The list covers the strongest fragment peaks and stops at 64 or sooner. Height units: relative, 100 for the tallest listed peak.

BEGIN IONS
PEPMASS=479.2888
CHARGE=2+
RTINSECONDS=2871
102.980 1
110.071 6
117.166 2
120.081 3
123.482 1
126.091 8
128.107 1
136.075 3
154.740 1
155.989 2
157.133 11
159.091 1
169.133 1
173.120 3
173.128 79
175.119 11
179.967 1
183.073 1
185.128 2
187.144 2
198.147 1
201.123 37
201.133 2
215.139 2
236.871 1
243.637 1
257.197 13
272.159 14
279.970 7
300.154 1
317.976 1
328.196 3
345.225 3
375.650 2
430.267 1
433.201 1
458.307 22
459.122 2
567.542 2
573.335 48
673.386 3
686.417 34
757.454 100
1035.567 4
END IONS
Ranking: {"SLALDLK[Acetyl]R": 0.99}
Formula: C42H76N12O13
Precursor neutral mass: 956.563 Da
Order not fixed by the main ion series: S1-L2
Fragment annotation: 126.091: imm. K(ac)-NH3, 157.133: int. LA-CO, 173.128: a2, 175.119: y1, 185.128: int. LA, 201.123: b2, 272.159: b3, 300.154: int. ALD, 328.196: y2-NH3, 345.225: y2, 458.307: y3, 573.335: y4, 686.417: y5, 757.454: y6

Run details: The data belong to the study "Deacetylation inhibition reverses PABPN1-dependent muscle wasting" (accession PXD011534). Sampled organism(s): Mus musculus. Sample details: genotype: PABPN1 knockdown (shRNA); extract: acetyl-lysine peptide enrichment. Proteolysis was carried out with trypsin. Acquired on Q Exactive.